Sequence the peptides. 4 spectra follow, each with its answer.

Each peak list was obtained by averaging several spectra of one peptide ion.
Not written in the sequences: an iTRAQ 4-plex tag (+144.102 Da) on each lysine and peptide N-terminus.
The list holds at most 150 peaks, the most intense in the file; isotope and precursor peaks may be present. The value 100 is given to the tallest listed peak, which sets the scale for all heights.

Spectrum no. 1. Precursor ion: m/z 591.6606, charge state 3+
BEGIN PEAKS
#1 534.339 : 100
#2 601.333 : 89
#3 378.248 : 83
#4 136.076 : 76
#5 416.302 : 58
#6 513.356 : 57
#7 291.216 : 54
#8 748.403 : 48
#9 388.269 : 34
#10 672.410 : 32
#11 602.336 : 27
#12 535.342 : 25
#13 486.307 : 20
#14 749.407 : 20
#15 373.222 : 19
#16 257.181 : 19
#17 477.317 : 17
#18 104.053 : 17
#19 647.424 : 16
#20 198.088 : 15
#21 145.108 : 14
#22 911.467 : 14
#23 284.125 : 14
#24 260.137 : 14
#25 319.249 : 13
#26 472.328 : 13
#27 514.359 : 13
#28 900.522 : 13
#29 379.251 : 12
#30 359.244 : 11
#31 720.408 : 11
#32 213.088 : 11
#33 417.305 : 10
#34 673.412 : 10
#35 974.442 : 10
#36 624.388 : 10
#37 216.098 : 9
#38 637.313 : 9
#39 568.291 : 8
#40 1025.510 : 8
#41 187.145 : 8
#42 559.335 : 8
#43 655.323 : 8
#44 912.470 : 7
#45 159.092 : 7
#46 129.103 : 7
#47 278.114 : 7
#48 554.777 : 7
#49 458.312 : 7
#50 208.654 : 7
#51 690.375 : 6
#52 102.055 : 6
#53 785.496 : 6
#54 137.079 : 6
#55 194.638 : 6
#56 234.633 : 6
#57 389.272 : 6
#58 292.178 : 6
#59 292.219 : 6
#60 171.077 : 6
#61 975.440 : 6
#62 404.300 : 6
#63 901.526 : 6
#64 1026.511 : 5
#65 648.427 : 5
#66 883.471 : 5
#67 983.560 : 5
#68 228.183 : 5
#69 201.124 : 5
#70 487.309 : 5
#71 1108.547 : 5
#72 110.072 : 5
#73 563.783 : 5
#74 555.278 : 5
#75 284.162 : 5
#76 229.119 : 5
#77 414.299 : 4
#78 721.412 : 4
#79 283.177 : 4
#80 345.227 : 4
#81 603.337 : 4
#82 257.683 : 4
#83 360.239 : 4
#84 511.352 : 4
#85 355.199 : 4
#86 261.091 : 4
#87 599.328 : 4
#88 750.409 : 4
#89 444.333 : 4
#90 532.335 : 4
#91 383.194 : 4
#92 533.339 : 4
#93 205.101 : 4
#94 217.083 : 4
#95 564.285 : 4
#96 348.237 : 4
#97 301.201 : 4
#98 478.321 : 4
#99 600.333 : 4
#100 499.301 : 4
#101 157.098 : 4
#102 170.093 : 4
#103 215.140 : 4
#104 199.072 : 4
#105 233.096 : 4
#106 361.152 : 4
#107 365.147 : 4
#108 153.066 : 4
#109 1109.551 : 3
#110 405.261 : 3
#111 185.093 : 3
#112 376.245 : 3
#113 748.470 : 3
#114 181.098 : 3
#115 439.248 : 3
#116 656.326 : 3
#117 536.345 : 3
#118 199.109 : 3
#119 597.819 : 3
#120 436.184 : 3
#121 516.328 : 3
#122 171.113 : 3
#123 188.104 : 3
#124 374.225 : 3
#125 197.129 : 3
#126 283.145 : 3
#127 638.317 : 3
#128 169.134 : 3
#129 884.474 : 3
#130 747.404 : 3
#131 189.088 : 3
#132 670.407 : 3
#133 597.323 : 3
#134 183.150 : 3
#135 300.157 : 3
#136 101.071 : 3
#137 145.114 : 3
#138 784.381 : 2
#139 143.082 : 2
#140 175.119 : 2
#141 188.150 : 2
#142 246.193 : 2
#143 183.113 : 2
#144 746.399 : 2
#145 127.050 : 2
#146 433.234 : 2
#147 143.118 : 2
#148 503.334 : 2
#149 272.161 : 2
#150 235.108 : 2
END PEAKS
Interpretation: DLLDFYNTLGVSK
Confidence: very strong
Fragment matches: 129.103 -> internal GV-CO, 136.076 -> Imm-Y, 137.079 -> Imm-Y iso1, 143.118 -> internal LG-CO, 145.108 -> cleaved tag, 157.098 -> internal GV, 171.113 -> internal LG, 187.145 -> internal TL-CO, 188.104 -> internal NT-CO, 188.150 -> internal TL-CO iso1, 197.129 -> internal TL-H2O, 198.088 -> internal NT-H2O, 201.124 -> internal LD-CO, 215.140 -> internal TL, 216.098 -> internal NT, 229.119 -> internal LD, 260.137 -> b1, 272.161 -> internal TLG, 278.114 -> internal YN, 291.216 -> y1, 292.219 -> y1 iso1, 345.227 -> a2, 360.239 -> y2-H2O, 373.222 -> b2, 374.225 -> b2 iso1, 378.248 -> y2, 379.251 -> y2 iso1, 458.312 -> a3, 477.317 -> y3, 478.321 -> y3 iso1, 486.307 -> b3, 487.309 -> b3 iso1, 516.328 -> y4-H2O, 534.339 -> y4, 535.342 -> y4 iso1, 536.345 -> y4 iso2, 601.333 -> b4, 602.336 -> b4 iso1, 603.337 -> b4 iso2, 647.424 -> y5, 648.427 -> y5 iso1, 720.408 -> a5, 721.412 -> a5 iso1, 748.403 -> b5, 748.470 -> y6, 749.407 -> b5 iso1, 750.409 -> b5 iso2, 883.471 -> a6, 884.474 -> a6 iso1, 911.467 -> b6, 912.470 -> b6 iso1, 1025.510 -> b7, 1026.511 -> b7 iso1, 1108.547 -> b8-H2O, 1109.551 -> b8-H2O iso1

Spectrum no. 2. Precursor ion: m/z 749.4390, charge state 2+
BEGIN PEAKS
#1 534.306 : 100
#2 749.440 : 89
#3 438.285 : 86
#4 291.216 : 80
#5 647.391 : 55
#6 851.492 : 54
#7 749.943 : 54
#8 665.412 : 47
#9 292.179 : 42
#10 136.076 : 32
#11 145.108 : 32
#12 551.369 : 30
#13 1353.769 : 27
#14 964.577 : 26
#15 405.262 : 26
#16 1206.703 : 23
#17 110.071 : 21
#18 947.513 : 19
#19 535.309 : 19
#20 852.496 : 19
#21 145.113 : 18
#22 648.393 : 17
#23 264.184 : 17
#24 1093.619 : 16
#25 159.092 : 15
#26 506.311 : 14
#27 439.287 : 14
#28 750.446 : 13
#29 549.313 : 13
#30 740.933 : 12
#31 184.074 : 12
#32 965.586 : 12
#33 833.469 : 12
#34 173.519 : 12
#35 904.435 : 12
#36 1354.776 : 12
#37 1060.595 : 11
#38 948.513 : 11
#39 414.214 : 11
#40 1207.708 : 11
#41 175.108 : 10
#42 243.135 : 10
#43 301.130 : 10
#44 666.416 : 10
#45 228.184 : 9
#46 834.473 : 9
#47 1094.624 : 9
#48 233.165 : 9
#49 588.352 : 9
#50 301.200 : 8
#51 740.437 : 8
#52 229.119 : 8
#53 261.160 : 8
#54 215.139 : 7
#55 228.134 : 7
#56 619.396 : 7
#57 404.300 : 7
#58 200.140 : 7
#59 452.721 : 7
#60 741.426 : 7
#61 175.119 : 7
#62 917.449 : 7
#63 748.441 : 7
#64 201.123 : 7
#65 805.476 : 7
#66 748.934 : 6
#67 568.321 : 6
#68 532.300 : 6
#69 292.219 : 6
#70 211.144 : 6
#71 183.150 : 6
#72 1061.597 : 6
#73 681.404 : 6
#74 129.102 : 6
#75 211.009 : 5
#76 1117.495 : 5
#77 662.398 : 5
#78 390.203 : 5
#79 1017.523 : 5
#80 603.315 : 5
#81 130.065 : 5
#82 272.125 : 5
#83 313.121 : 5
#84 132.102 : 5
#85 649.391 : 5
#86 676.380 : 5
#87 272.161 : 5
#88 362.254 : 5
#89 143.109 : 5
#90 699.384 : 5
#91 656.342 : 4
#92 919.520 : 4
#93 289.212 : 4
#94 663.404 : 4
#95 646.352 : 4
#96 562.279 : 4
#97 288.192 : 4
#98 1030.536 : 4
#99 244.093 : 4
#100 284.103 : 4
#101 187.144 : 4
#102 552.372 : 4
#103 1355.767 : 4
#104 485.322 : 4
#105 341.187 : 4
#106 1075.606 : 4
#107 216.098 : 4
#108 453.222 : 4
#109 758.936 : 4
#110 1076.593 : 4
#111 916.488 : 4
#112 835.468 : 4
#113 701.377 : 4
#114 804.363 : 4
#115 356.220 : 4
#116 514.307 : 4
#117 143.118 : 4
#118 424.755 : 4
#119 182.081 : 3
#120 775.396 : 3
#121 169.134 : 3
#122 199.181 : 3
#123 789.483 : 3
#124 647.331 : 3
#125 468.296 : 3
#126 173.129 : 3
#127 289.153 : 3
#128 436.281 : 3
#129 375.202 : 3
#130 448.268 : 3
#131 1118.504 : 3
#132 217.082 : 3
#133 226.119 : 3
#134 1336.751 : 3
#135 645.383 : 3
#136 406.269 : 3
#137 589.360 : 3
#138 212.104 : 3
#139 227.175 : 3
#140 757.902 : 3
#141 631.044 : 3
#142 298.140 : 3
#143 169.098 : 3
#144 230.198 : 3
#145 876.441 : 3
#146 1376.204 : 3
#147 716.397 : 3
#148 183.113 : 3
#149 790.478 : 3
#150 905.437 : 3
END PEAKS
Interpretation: FLELWNIFK
Confidence: very strong
Fragment matches: 145.108 -> cleaved tag, 159.092 -> Imm-W, 200.140 -> internal NI-CO, 215.139 -> internal LE-CO, 228.134 -> internal NI, 233.165 -> internal IF-CO, 243.135 -> internal LE, 261.160 -> internal IF, 264.184 -> a1, 291.216 -> y1, 292.179 -> b1, 292.219 -> y1 iso1, 301.130 -> internal WN, 356.220 -> internal LEL, 375.202 -> internal NIF, 405.262 -> b2, 406.269 -> b2 iso1, 414.214 -> internal LWN, 438.285 -> y2, 439.287 -> y2 iso1, 506.311 -> a3, 534.306 -> b3, 535.309 -> b3 iso1, 551.369 -> y3, 552.372 -> y3 iso1, 619.396 -> a4, 647.391 -> b4, 648.393 -> b4 iso1, 649.391 -> b4 iso2, 665.412 -> y4, 666.416 -> y4 iso1, 740.437 -> parent-H2O(2+), 740.933 -> parent-NH3(2+), 741.426 -> parent-NH3(2+) iso1, 749.440 -> parent(2+), 749.943 -> parent(2+) iso1, 750.446 -> parent(2+) iso2, 805.476 -> a5, 833.469 -> b5, 834.473 -> b5 iso1, 835.468 -> b5 iso2, 851.492 -> y5, 852.496 -> y5 iso1, 919.520 -> a6, 947.513 -> b6, 948.513 -> b6 iso1, 964.577 -> y6, 965.586 -> y6 iso1, 1060.595 -> b7, 1061.597 -> b7 iso1, 1075.606 -> y7-H2O, 1076.593 -> y7-NH3, 1093.619 -> y7, 1094.624 -> y7 iso1, 1206.703 -> y8, 1207.708 -> y8 iso1

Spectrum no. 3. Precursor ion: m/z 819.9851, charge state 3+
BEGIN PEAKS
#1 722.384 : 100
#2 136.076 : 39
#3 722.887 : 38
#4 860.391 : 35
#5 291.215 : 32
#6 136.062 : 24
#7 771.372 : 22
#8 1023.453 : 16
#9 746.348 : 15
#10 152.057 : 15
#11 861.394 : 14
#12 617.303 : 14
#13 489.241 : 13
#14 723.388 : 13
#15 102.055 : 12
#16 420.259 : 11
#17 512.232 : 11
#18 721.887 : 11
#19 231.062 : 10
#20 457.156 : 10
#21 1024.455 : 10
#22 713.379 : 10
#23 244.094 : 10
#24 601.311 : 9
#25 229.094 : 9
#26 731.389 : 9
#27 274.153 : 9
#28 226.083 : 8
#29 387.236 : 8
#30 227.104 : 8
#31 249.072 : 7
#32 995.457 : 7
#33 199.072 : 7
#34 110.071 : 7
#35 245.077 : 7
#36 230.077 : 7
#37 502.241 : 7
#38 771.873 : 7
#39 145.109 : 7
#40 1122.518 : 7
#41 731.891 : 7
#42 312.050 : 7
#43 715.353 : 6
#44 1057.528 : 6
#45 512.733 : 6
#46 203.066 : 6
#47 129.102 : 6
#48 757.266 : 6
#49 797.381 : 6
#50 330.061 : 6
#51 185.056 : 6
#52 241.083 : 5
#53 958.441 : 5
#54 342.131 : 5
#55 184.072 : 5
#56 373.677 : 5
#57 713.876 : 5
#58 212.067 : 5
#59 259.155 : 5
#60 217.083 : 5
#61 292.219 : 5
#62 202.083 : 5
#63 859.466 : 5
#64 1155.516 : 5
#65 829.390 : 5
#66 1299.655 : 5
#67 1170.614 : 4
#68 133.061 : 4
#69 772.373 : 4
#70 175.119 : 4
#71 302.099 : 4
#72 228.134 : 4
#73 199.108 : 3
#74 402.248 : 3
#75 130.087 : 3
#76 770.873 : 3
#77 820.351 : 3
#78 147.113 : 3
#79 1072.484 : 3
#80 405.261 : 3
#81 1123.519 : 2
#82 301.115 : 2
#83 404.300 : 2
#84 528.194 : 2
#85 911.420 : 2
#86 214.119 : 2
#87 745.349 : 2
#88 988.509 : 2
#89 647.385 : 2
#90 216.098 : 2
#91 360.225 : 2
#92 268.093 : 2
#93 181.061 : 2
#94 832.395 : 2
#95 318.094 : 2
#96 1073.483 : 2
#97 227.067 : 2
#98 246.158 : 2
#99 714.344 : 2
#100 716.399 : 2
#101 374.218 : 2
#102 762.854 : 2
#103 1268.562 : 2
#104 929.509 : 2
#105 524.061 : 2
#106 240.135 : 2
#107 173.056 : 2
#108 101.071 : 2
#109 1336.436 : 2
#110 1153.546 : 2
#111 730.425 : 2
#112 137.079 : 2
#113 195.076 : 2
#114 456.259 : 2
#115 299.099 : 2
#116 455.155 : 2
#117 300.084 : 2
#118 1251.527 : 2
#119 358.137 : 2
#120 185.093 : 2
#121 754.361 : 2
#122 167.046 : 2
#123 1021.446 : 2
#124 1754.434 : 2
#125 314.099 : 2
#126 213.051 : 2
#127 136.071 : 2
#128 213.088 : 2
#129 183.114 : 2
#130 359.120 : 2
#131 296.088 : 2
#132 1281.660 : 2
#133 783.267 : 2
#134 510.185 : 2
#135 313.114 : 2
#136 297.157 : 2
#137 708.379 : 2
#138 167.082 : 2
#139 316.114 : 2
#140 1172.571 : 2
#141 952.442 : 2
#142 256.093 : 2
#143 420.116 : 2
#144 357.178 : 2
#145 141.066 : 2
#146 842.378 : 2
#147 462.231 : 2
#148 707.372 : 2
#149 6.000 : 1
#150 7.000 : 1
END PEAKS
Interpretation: ASADQENYVPEDDANDESDDD
Confidence: strong
Fragment matches: 101.071 -> Imm-Q, 102.055 -> Imm-E, 136.076 -> Imm-Y, 137.079 -> Imm-Y iso1, 145.109 -> cleaved tag, 231.062 -> y2-H2O, 249.072 -> y2, 300.084 -> internal SDD-H2O, 301.115 -> internal DAN, 302.099 -> internal DDA, 318.094 -> internal SDD, 342.131 -> internal PED, 359.120 -> internal NDE, 374.218 -> b3, 457.156 -> internal PEDD, 489.241 -> b4, 528.194 -> internal PEDDA, 617.303 -> b5, 746.348 -> b6, 832.395 -> a7, 842.378 -> b7-H2O, 860.391 -> b7, 861.394 -> b7 iso1, 995.457 -> a8, 1023.453 -> b8, 1024.455 -> b8 iso1, 1122.518 -> b9, 1123.519 -> b9 iso1, 1336.436 -> y12

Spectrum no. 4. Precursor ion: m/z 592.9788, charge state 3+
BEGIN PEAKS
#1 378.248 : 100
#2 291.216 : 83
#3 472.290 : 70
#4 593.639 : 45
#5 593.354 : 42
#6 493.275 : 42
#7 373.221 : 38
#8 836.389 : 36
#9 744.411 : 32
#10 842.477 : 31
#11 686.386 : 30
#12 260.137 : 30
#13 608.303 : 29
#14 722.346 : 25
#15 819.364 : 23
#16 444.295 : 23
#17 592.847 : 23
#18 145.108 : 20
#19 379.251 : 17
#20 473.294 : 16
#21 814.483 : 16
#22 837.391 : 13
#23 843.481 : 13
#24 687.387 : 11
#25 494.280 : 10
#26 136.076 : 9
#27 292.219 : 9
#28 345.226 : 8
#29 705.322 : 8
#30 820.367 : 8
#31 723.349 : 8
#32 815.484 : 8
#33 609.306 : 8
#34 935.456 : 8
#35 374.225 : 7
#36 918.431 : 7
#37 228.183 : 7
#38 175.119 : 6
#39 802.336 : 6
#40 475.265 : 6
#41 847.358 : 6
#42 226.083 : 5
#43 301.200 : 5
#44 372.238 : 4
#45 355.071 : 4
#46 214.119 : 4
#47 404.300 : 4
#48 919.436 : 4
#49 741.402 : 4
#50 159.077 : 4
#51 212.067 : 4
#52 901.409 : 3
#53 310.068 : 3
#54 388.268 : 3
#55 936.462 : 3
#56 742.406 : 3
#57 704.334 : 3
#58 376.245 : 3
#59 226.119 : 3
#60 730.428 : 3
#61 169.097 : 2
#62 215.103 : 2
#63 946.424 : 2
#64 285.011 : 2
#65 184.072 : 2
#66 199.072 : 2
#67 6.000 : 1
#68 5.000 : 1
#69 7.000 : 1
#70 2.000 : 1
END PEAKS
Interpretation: DIVVDGVVNNDDSK
Confidence: very strong
Fragment matches: 145.108 -> cleaved tag, 214.119 -> internal VN, 215.103 -> internal VD, 260.137 -> b1, 291.216 -> y1, 292.219 -> y1 iso1, 345.226 -> a2, 373.221 -> b2, 374.225 -> b2 iso1, 378.248 -> y2, 379.251 -> y2 iso1, 444.295 -> a3, 472.290 -> b3, 473.294 -> b3 iso1, 475.265 -> y3-H2O, 493.275 -> y3, 494.280 -> y3 iso1, 608.303 -> y4, 609.306 -> y4 iso1, 686.386 -> b5, 687.387 -> b5 iso1, 704.334 -> y5-H2O, 705.322 -> y5-NH3, 722.346 -> y5, 723.349 -> y5 iso1, 814.483 -> a7, 815.484 -> a7 iso1, 819.364 -> y6-NH3, 820.367 -> y6-NH3 iso1, 836.389 -> y6, 837.391 -> y6 iso1, 842.477 -> b7, 843.481 -> b7 iso1, 918.431 -> y7-NH3, 919.436 -> y7-NH3 iso1, 935.456 -> y7, 936.462 -> y7 iso1

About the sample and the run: The analysed material came from Plasmodium falciparum. The spectra were recorded with HCD fragmentation.